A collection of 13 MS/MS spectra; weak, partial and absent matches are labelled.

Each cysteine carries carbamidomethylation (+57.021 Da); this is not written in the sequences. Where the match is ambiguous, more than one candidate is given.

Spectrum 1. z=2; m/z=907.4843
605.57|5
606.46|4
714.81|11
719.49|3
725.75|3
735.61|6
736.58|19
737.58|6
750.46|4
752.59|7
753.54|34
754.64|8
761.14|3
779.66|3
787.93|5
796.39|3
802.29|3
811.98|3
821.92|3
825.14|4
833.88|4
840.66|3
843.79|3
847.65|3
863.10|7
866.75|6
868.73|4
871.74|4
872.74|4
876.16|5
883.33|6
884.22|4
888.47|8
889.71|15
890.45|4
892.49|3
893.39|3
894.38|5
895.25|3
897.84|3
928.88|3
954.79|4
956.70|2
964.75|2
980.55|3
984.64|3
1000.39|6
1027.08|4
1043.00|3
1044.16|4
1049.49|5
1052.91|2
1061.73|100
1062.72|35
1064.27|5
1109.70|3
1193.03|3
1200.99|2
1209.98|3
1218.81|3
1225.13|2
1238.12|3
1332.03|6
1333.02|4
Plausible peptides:
* IQQLNGVPPDFPSFVR	0.90
Labelled peaks:
1061.73  y9+
753.54  b7+
736.58  b7-NH3+
754.64  b7+ 13C
752.59  y6+
737.58  b7-NH3+ 13C
605.57  y5+

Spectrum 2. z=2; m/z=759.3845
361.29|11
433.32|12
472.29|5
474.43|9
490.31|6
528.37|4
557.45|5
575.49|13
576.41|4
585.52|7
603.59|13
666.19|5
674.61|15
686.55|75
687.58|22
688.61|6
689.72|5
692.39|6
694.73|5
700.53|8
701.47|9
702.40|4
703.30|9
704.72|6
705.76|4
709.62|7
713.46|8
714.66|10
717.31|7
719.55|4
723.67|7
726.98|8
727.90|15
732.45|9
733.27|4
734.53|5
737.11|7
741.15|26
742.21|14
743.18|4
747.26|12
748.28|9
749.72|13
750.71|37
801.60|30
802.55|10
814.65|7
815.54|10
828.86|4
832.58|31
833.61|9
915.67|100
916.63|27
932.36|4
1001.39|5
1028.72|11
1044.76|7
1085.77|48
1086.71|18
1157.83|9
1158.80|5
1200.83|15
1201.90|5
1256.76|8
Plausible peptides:
* LGFDGINDPDIVSR	0.99
Labelled peaks:
915.67  y8+
686.55  y6+
1085.77  y10+
750.71  precursor-H2O++
832.58  b8+
801.60  y7+
916.63  y8+ 13C
687.58  y6+ 13C
1086.71  y10+ 13C
1200.83  y11+
674.61  y12++
603.59  b6+
575.49  a6+
433.32  b4+
361.29  y3+
1028.72  y9+
802.55  y7+ 13C
815.54  b8-NH3+
474.43  y4+
703.30  y13++
833.61  b8+ 13C
1157.83  b11+
700.53  b7-NH3+
1256.76  b12+
1044.76  b10+
585.52  b6-H2O+
814.65  b8-H2O+
490.31  b5+
1201.90  y11+ 13C
1158.80  b11+ 13C

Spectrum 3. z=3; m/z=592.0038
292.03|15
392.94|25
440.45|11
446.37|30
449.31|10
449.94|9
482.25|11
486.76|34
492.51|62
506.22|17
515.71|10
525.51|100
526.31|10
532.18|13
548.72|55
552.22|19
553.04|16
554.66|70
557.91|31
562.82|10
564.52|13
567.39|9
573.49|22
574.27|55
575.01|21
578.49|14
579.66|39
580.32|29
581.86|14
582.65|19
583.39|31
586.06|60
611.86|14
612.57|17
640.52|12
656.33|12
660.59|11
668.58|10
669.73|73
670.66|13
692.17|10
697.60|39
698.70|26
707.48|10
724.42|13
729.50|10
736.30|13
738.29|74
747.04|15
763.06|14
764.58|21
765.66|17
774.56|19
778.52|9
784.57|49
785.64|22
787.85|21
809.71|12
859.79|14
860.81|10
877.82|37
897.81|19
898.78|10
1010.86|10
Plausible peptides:
* LSVHDLVLLSGGHTIGR	0.99
Labelled peaks:
525.51  y15+++
738.29  y14++
669.73  y13++
554.66  y16+++
492.51  y14+++
586.06  precursor-H2O+++
784.57  y8+
697.60  y7+
877.82  b8+
583.39  y5+
446.37  y4+
392.94  y8++
785.64  y8+ 13C
764.58  b7+
787.85  y15++
897.81  y9+
506.22  y10++
640.52  y6+
898.78  y9+ 13C
449.31  y9++
1010.86  y10+

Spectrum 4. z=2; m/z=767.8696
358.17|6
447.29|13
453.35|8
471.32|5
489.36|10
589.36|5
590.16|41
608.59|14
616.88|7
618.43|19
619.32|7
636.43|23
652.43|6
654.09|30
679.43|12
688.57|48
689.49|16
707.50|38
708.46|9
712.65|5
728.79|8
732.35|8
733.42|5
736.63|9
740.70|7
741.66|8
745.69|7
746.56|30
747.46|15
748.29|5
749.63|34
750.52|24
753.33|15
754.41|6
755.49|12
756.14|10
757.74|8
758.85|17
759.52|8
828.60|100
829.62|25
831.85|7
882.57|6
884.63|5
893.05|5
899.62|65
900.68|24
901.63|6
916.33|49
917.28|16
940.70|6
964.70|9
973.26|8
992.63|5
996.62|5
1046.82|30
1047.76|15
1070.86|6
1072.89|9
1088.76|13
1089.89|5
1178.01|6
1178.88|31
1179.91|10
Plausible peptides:
* EVEMFAGPNINSAR	0.90
Labelled peaks:
828.60  y8+
899.62  y9+
707.50  b6+
1046.82  y10+
654.09  y12++
746.56  b7-H2O+
829.62  y8+ 13C
900.68  y9+ 13C
636.43  b5+
618.43  b5-H2O+
758.85  precursor-H2O++
1047.76  y10+ 13C
747.46  b7-H2O+ 13C
1088.76  b10+
447.29  y4+
679.43  a6+
489.36  b4+
708.46  b6+ 13C
619.32  b5-H2O+ 13C
882.57  y9-NH3+
358.17  b3+
589.36  y11++
471.32  b4-H2O+
1089.89  b10+ 13C

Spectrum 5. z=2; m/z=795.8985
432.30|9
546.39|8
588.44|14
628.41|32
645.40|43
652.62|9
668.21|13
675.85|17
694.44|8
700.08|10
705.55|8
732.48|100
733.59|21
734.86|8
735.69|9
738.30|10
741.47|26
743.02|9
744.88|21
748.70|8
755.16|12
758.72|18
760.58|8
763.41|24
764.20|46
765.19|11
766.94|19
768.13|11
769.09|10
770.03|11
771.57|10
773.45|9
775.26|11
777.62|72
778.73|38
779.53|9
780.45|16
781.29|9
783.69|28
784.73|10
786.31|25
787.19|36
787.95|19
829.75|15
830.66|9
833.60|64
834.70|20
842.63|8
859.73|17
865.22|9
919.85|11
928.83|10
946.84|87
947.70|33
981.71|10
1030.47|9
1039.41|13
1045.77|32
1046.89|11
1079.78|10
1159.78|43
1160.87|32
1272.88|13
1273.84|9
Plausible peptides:
* M[+15.9949]GNINVLTGSNGEIR	0.99
Labelled peaks:
732.48  y7+
946.84  y9+
833.60  y8+
645.40  b6+
1159.78  y11+
787.19  precursor-H2O++
947.70  y9+ 13C
628.41  b6-NH3+
1160.87  y11+ 13C
1045.77  y10+
741.47  b7-NH3+
733.59  y7+ 13C
834.70  y8+ 13C
758.72  b7+
859.73  b8+
588.44  y5+
1272.88  y12+
1046.89  y10+ 13C
432.30  b4+
1273.84  y12+ 13C
546.39  b5+
842.63  b8-NH3+

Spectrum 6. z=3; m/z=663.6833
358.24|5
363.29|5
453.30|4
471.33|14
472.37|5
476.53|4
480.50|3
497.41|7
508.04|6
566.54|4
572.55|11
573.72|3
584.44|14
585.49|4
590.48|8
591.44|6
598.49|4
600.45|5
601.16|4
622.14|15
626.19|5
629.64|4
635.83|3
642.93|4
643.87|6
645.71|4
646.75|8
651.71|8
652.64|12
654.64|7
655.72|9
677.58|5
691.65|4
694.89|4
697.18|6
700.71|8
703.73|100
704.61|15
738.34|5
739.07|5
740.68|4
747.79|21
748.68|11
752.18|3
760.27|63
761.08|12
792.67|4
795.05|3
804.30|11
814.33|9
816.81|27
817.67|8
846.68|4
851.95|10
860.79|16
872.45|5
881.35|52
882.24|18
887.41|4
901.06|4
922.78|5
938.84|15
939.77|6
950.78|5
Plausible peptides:
* LDELIYVESHLSNISTR	0.99
Labelled peaks:
703.73  y12++
760.27  y13++
881.35  y15++
816.81  y14++
622.14  y11++
938.84  y16++
584.44  b5+
471.33  b4+
572.55  y10++
814.33  b14++
700.71  b12++
590.48  y5+
508.04  y9++
677.58  y6+
358.24  b3+
363.29  y3+
472.37  b4+ 13C
476.53  y4+
585.49  b5+ 13C
846.68  b7+

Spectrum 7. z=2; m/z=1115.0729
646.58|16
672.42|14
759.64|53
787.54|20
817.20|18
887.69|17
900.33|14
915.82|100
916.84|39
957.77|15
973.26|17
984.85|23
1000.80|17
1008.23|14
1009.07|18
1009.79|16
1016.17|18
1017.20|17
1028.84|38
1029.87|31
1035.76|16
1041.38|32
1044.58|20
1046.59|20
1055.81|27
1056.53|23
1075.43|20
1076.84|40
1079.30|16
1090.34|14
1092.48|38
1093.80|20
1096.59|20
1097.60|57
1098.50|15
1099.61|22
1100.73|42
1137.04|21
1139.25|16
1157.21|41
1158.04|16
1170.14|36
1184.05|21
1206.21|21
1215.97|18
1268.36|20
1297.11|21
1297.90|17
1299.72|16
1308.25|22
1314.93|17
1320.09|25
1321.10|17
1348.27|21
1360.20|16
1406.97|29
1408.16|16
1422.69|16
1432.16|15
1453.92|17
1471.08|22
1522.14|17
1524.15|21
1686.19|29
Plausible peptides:
* LTTGTAYDSYQIGVIEGVVSR	0.90
Labelled peaks:
915.82  y9+
759.64  y7+
916.84  y9+ 13C
1028.84  y10+
1029.87  y10+ 13C
1406.97  y13+
1320.09  y12+
1471.08  b14+
1453.92  b14-NH3+
1522.14  y14+
1321.10  y12+ 13C
1314.93  b12+
1408.16  y13+ 13C
646.58  y6+
957.77  y18++
1008.23  y19++

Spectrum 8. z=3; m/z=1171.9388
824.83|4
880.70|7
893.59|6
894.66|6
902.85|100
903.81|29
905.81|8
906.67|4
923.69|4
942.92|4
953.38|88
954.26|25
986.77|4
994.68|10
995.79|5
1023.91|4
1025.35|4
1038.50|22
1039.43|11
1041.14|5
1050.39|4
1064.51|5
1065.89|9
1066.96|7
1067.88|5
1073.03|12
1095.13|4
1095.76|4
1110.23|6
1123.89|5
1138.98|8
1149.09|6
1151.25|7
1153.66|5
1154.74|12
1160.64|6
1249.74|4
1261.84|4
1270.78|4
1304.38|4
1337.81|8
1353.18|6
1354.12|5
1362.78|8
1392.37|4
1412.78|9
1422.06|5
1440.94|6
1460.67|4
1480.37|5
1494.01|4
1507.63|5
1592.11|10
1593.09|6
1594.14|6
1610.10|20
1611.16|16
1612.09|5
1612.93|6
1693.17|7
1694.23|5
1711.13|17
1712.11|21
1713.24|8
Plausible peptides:
* TLTSVSDSPSTYSIGITPPSGISVTANPTSLTFSK	0.60
* something unlisted	0.40
Labelled peaks:
902.85  y18++
953.38  y19++ or b19++
1038.50  y21++
1712.11  b17+ 13C
1610.10  y16+ or b16+
1711.13  b17+
1073.03  b22-H2O++
1592.11  y16-H2O+ or b16-H2O+
994.68  y9+
1065.89  y10+
880.70  y8+
1066.96  y10+ 13C
995.79  y9+ 13C
1025.35  b21++

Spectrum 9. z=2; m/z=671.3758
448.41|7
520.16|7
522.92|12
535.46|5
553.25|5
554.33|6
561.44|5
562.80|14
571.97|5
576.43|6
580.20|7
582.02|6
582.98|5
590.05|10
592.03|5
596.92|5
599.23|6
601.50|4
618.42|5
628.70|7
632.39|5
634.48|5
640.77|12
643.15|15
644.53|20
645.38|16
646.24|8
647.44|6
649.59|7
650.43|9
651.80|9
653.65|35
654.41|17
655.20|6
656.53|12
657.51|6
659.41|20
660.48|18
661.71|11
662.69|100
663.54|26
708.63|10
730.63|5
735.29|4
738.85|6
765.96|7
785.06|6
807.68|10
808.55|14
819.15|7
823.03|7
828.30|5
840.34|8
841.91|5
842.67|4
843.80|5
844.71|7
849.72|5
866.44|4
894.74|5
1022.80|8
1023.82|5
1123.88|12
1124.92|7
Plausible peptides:
* FATSQVFIVTTK	0.95
Labelled peaks:
662.69  precursor-H2O++
562.80  y10++
1123.88  y10+
708.63  y6+
807.68  y7+
1022.80  y9+
448.41  y4+
1124.92  y10+ 13C
561.44  y5+
1023.82  y9+ 13C
894.74  b8+
535.46  b5+
634.48  b6+

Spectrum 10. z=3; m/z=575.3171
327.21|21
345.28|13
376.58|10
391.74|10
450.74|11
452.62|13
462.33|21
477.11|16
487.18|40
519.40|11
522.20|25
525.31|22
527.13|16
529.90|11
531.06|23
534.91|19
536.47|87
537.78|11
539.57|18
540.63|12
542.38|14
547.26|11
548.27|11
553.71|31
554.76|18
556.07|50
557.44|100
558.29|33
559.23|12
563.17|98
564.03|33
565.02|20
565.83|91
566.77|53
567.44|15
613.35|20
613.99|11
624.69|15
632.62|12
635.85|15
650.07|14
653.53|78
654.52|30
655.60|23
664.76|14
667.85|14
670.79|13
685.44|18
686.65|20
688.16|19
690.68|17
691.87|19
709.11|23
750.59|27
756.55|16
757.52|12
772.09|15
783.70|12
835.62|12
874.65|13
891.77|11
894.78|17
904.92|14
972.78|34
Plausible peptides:
* DVPHPDVIVVPGGPPTK	0.75
* something unlisted	0.25
Labelled peaks:
536.47  b10++
653.53  y7+
487.18  b9++
972.78  b9+
654.52  y7+ 13C
690.68  b14++
345.28  y3+

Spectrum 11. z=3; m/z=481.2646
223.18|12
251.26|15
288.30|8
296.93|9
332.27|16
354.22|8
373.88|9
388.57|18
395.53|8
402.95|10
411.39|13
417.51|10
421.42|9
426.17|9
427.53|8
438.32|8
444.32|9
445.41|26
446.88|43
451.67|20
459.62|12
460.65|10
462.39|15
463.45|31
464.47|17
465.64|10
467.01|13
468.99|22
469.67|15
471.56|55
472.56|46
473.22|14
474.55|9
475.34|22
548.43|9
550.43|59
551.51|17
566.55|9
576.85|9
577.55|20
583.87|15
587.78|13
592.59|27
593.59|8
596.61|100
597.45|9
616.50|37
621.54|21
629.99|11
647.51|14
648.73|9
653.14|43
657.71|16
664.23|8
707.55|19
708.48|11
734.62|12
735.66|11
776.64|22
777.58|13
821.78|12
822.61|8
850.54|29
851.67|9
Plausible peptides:
* HILGEANDFIGKK	0.99
Labelled peaks:
596.61  y11++
550.43  b5+
446.88  y8++
653.14  y12++
850.54  b8+
592.59  y5+
445.41  y4+
621.54  b6+
707.55  y6+
551.51  b5+ 13C
332.27  y3+
251.26  b2+
411.39  y7++
708.48  y6+ 13C
851.67  b8+ 13C
421.42  b4+
427.53  y4-H2O+
593.59  y5+ 13C

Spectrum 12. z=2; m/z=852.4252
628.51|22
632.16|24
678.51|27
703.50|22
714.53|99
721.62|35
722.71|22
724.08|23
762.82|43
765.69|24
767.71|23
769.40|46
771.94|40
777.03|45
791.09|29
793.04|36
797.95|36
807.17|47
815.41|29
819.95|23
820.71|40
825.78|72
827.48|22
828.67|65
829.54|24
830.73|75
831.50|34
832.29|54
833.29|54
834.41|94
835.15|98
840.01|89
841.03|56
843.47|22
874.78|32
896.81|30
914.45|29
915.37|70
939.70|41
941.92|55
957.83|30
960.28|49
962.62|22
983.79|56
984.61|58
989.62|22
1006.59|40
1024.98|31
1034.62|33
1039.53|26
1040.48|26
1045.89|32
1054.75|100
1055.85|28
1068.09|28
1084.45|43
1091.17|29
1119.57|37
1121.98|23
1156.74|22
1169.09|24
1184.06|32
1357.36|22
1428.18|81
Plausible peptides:
* EM[+15.9949]PYIASMGIYVVSK	0.90
Labelled peaks:
1054.75  y10+
1428.18  y13+
983.79  y9+
939.70  b8+
721.62  b6+
896.81  y8+
1055.85  y10+ 13C
765.69  y7+
703.50  b6-H2O+
843.47  precursor-H2O++

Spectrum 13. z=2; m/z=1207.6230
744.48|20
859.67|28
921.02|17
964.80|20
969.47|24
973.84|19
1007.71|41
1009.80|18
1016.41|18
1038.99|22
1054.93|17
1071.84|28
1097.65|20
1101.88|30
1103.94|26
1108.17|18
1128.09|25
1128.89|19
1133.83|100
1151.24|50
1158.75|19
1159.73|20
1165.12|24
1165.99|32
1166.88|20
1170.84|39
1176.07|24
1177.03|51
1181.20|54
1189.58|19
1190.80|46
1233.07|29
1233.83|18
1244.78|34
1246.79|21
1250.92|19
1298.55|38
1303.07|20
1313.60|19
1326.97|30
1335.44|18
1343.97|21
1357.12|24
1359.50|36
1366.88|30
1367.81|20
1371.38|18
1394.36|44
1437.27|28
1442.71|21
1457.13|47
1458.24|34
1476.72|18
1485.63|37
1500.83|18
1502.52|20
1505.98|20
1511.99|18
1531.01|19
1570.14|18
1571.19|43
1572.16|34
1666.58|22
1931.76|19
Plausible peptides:
* ADETLDTVITNAVVIDYTGIYK	0.90
Labelled peaks:
1457.13  y13+
1170.84  y10+
1458.24  y13+ 13C
1244.78  b12+
1071.84  y9+
859.67  y7+
1343.97  b13+
744.48  y6+
1570.14  y14+

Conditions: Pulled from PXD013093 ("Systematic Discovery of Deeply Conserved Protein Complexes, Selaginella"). In terms of species, the sample is from Selaginella moellendorffii. enzyme=trypsin. For these measurements the instrument was Orbitrap Fusion Lumos. Expect fragment mass errors of up to 0.5 m/z.